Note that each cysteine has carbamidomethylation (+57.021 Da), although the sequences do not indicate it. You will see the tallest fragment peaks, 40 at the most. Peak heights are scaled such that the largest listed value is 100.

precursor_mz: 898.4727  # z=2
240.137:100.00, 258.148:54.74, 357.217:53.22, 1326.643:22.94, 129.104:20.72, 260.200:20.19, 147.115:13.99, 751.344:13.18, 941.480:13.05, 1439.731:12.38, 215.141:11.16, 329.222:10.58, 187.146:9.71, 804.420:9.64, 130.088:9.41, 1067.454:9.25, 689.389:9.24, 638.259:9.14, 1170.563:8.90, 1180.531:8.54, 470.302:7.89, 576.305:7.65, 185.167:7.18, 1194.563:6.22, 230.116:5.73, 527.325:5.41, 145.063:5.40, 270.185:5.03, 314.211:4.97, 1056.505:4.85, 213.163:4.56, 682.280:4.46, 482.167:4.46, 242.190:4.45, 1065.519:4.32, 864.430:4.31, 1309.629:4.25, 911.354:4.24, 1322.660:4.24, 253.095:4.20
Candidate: no reliable match
Measured neutral mass: 1794.931 Da

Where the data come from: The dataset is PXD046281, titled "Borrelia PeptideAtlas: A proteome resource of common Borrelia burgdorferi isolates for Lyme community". The sample derives from Borreliella burgdorferi. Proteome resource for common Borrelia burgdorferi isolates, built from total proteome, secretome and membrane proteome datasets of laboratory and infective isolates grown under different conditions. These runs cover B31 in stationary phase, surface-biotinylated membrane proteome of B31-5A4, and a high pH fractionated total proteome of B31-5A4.